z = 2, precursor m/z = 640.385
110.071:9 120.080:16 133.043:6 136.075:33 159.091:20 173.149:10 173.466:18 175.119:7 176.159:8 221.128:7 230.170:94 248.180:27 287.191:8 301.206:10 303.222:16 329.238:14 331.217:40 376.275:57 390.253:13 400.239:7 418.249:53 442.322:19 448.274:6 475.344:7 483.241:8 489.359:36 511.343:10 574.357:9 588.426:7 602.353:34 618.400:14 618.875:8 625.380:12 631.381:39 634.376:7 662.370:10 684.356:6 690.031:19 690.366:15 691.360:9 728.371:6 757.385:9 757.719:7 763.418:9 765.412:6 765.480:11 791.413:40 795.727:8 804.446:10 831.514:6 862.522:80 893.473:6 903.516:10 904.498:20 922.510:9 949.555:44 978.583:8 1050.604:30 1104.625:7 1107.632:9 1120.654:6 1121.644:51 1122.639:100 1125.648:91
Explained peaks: intact tag = 230.170, y5 = 862.522, y1 = 376.275, b2 = 418.249, y6 = 949.555, b1 = 331.217, b5 = 791.413, parent-H2O²⁺ = 631.381, y2 = 489.359, b6 = 904.498, a1 = 303.222, imm F = 120.080, y3 = 618.400, a2 = 390.253, b4 = 662.370, a5 = 763.418, b2-H2O = 400.239, a4 = 634.376
Top hit: (tmt)-TSPFELK(tmt) (confidence 99%)
Calculated monoisotopic mass: 1278.7589 Da
Intensity explained: 45%
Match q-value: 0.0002
Protein match: Transmembrane 9 superfamily member (CTHT_0037530, G0S7Z3)
Protein's organism: Chaetomium thermophilum
Neutral mass: 1278.755 Da

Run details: The material is from Thermochaetoides thermophila. Experimental condition: strain: CGMCC 3.17990; material: mycelium; medium: CCM medium; time: 3 days growth; temperature: 30, 50 and 55 °C mixed in one TMT set; fraction: 10. The proteins had been digested by trypsin. Fragmentation by HCD; spectra measured on Q Exactive Plus.